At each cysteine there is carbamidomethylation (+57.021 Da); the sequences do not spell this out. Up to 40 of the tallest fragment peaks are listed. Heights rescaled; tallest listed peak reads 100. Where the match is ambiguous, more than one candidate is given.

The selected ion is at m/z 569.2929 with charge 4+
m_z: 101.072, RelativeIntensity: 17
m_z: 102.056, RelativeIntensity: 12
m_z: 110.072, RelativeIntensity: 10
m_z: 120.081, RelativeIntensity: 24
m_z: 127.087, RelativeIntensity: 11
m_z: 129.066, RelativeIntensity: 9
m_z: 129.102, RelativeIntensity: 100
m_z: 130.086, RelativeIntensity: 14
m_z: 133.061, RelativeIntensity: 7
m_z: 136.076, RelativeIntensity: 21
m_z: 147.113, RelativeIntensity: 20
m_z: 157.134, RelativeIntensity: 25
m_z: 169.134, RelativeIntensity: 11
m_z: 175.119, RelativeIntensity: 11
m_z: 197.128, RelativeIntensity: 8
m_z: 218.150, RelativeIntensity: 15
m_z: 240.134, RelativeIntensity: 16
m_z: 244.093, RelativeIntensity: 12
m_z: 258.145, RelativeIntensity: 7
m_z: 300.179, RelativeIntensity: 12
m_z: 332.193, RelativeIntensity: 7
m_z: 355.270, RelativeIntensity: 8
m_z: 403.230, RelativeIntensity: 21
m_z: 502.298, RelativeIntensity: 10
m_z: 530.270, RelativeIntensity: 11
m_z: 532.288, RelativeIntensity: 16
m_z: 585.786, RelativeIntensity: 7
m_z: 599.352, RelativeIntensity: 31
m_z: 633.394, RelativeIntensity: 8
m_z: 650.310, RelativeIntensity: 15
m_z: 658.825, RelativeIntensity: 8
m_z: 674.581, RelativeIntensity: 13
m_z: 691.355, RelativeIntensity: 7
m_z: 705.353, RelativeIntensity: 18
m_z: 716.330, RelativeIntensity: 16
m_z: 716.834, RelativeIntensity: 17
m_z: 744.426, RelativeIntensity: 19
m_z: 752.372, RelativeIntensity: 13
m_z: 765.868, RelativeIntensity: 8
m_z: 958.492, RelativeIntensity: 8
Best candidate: KLISSSQVDQETGFNRHEAK
Certainty: fairly high
Elemental formula: C96H156N30O34
Error: +1.1 ppm
Intensity explained: 57%
Bonds covered: 8 of 19
Protein: E3 ubiquitin-protein ligase Praja-2 (PJA2, O43164)
Residues: 320-339
Observed mass: 2273.142 Da
Ion assignments:
147.113,y1
218.150,y2
958.492,y8
530.270,y9++
658.825,y11++
716.330,y12++
765.868,y13++
355.270,b3
744.426,b7
129.102,y1-H2O
130.086,y1-NH3
585.786,y10-H2O++
650.310,y11-NH3++
169.134,b3-H2O++
752.372,b14-NH3++
101.072,immonium Q
102.056,immonium E
110.072,immonium H
120.081,immonium F
716.834,y12++ M+1
Probably mixed in: ALKEKIESEKGKDAFPVAGQK, 4+, precursor 569.07. Ions: y3 332.193, y4 403.230, y5 502.298, y6 599.352

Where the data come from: The origin of the sample is Homo sapiens. Sample conditions: strain: ZR-75-1; material: cultured breast cancer cells; health: breast carcinoma cell line; method: label-free LC-MS/MS, Q Exactive. The protein sample was treated with trypsin for digestion. For these spectra the fragmentation method was HCD.